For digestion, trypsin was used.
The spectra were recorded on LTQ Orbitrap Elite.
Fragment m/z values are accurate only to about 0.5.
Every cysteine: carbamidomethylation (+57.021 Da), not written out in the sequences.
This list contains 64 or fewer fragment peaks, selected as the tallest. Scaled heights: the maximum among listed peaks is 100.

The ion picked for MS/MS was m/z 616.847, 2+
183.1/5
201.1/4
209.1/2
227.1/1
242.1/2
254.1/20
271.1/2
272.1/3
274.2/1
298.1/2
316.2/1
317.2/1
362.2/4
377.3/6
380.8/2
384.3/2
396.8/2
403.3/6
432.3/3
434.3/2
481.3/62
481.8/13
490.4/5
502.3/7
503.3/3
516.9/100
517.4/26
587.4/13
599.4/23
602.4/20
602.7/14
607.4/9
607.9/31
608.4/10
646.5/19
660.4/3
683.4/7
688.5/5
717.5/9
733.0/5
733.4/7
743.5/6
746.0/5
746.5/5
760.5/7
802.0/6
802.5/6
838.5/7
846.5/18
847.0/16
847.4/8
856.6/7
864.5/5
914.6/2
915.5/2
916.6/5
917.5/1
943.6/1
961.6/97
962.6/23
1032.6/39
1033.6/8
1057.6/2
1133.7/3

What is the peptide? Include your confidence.
VTAPFAGVITEK
Match confidence: 99%
Other candidates: none close

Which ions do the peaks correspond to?
183.1,b2-H2O
201.1,b2
254.1,b3-H2O
272.1,b3
377.3,y3
481.3,y9 2+
490.4,y4
516.9,y10 2+
587.4,b6
607.9,prec-H2O 2+
646.5,y6
717.5,y7
743.5,b8
838.5,b9-H2O
846.5,y8-H2O
856.6,b9
864.5,y8
943.6,y9-H2O
961.6,y9
962.6,y9 iso1
1032.6,y10
1033.6,y10 iso1
1133.7,y11

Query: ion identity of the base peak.
m/z: 516.9 | Ion: y10 2+ | Description: the last 10 residues (APFAGVITEK), charge 2+